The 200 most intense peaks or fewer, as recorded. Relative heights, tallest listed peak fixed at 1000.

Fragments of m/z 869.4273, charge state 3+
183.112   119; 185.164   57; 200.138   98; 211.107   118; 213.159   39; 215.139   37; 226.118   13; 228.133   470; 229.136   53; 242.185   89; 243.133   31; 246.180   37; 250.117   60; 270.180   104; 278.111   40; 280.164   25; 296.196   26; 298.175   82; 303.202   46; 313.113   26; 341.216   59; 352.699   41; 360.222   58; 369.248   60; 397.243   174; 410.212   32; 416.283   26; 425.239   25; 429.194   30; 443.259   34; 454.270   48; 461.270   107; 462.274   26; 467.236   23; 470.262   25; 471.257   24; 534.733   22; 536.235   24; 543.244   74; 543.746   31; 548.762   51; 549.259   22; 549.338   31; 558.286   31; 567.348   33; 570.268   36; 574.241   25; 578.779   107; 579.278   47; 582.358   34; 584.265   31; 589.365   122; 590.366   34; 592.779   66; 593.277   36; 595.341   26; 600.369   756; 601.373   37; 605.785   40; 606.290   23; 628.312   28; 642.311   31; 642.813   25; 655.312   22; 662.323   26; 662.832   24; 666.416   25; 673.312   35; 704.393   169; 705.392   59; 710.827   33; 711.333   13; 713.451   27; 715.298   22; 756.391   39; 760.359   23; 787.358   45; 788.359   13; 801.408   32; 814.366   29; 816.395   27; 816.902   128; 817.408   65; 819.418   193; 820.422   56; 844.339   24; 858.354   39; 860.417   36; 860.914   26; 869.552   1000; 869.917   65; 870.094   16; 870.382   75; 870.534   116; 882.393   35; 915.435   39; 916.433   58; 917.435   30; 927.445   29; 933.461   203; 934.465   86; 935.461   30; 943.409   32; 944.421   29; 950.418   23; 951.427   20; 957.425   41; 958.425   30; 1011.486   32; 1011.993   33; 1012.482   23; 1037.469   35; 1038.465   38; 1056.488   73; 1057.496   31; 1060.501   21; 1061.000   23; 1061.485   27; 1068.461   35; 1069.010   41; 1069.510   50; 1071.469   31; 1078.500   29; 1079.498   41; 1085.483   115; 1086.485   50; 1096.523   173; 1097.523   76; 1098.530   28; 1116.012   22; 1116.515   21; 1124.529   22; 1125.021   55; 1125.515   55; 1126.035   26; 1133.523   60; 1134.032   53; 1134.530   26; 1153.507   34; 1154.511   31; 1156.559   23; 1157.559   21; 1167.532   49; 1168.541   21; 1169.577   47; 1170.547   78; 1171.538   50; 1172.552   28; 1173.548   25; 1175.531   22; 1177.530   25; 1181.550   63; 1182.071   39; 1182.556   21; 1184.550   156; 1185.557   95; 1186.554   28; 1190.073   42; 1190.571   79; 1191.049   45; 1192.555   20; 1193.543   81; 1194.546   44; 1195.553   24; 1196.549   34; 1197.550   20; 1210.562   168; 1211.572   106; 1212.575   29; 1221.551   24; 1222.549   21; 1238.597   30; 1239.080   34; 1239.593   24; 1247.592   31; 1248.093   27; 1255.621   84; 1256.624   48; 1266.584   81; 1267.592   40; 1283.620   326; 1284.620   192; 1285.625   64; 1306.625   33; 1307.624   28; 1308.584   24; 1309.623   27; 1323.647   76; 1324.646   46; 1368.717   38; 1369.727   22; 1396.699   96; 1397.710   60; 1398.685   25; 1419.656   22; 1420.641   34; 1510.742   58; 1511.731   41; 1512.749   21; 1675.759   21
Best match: LNLEDNDRDVVINYNN(deam)DKTNVK
Match confidence: confident
Modifications: deamidation on N16 | Formula: C109H176N32O42 | Share of listed intensity explained: 53% | Cleavages seen: 16 of 21 | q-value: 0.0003 | Protein's organism: Phaeodactylum tricornutum
Peak assignments: y2 = 246.180 | y3 = 360.222 | y4 = 461.270 | y5 = 589.365 | y6 = 704.393 | y6++ = 352.699 | y7 = 819.418 | y7++ = 410.212 | y8 = 933.461 | y8++ = 467.236 | y9 = 1096.523 | y9++ = 548.762 | y10 = 1210.562 | y10++ = 605.785 | y11 = 1323.647 | y11++ = 662.323 | y17++ = 1011.486 | y18++ = 1069.010 | y19++ = 1133.523 | y20++ = 1190.073 | b2 = 228.133 | b3 = 341.216 | b4 = 470.262 | b9 = 1085.483 | b9++ = 543.244 | b10 = 1184.550 | b10++ = 592.779 | b11 = 1283.620 | b11++ = 642.311 | b12 = 1396.699 | b13 = 1510.742 | y4-H2O = 443.259 | y7-H2O = 801.408 | y8-NH3 = 916.433 | y9-NH3 = 1079.498 | y10-H2O = 1192.555 | y10-NH3 = 1193.543 | y11-NH3 = 1306.625 | y18-NH3++ = 1060.501 | y19-H2O++ = 1124.529 | y19-NH3++ = 1125.021 | y20-NH3++ = 1181.550 | b2-NH3 = 211.107 | b9-NH3 = 1068.461 | b9-NH3++ = 534.733 | b10-NH3 = 1167.532 | b10-NH3++ = 584.265 | b11-NH3 = 1266.584 | a2 = 200.138 | a10 = 1156.559 | a11 = 1255.621 | internal-VI-CO = 185.164 | internal-VI = 213.159 | internal-LE-CO = 215.139 | internal-LE = 243.133 | internal-NY-CO = 250.117 | internal-NY = 278.111 | b2 M+1 = 229.136 | y4 M+1 = 462.274 | b9++ M+1 = 543.746 | y9++ M+1 = 549.259 | y5 M+1 = 590.366 | b10++ M+1 = 593.277 | y10++ M+1 = 606.290 | b11++ M+1 = 642.813 | y6 M+1 = 705.392 | y7 M+1 = 820.422 | y8-NH3 M+1 = 917.435 | y8 M+1 = 934.465 | y8 M+2 = 935.461 | y17++ M+1 = 1011.993 | y18-NH3++ M+1 = 1061.000 | y18++ M+1 = 1069.510 | b9 M+1 = 1086.485 | y9 M+1 = 1097.523 | y9 M+2 = 1098.530 | y19-NH3++ M+1 = 1125.515 | y19++ M+1 = 1134.032 | y19++ M+2 = 1134.530 | a10 M+1 = 1157.559 | b10-NH3 M+1 = 1168.541 | b10 M+1 = 1185.557 | b10 M+2 = 1186.554 | y20++ M+1 = 1190.571 | y10-NH3 M+1 = 1194.546 | y10-NH3 M+2 = 1195.553 | y10-NH3 M+3 = 1196.549 | y10 M+1 = 1211.572 | y10 M+2 = 1212.575 | a11 M+1 = 1256.624 | b11-NH3 M+1 = 1267.592 | b11 M+1 = 1284.620 | b11 M+2 = 1285.625 | y11-NH3 M+1 = 1307.624 | y11 M+1 = 1324.646 | b12 M+1 = 1397.710

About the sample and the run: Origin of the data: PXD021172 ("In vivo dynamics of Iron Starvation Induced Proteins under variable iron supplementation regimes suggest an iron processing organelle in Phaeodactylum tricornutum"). Source organism: Phaeodactylum tricornutum. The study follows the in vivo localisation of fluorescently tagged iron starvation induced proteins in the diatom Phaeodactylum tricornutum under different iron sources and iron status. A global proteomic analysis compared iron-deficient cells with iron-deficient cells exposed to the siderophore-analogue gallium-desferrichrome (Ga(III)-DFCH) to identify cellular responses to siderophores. Sample conditions: material: cells. Digestion: trypsin. The measurements were made on Q Exactive Plus.